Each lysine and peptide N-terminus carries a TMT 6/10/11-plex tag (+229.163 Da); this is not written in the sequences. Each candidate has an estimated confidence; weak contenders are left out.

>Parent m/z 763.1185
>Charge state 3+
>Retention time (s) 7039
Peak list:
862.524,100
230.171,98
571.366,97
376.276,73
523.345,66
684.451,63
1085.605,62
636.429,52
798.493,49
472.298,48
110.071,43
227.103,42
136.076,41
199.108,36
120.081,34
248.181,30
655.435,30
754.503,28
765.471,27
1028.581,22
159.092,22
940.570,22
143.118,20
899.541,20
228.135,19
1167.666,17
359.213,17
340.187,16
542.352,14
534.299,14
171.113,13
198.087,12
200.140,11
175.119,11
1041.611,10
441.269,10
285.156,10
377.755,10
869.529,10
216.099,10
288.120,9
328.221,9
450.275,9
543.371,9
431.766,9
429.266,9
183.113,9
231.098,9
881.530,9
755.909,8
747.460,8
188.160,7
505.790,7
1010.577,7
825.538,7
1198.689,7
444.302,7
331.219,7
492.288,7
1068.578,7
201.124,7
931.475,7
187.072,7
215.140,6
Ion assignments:
376.276	y(1) +K
523.345	y(2) +F
636.429	y(3) +L
765.471	y(4) +E
862.524	y(5) +P
431.766	y(5)++
359.213	b(1) +E
472.298	b(2) +L
571.366	b(3) +V
684.451	b(4) +L
798.493	b(5) +N
899.541	b(6) +T
1028.581	b(7) +E
1085.605	b(8) +G
1198.689	b(9) +I
747.460	y(4)-H2O
881.530	b(6)-H2O
1010.577	b(7)-H2O
1068.578	b(8)-NH3
331.219	a(1)
444.302	a(2)
543.371	a(3)
143.118	int GI-CO
171.113	int GI
187.072	int EG
198.087	int NT-H2O
199.108	int PE-CO
200.140	int LN-CO
216.099	int NT
227.103	int PE
228.135	int LN
231.098	int TE
285.156	int GIN
288.120	int TEG
340.187	int LPE
120.081	Imm-F
230.171	whole tag
Leading candidate: ELVLNTEGINLPELFK
Confidence: 99%
Modified residues: only the fixed ones | Molecular formula: C100[13C]8H177N21[15N]2O30 | Calculated monoisotopic mass: 2286.3241 Da | Intensity explained: 73% | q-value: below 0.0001 | Protein's organism: Homo sapiens | Order not fixed by the main ion series: N10-L11

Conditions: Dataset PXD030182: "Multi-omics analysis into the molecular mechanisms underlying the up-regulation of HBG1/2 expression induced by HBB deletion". Species of origin: Homo sapiens. Recorded for this sample: strain: HUDEP2; material: cells; mixed conditions: wild type and HBB knockout. Peptides were generated by digestion with trypsin. Note that the data were acquired on LTQ Orbitrap with HCD fragmentation.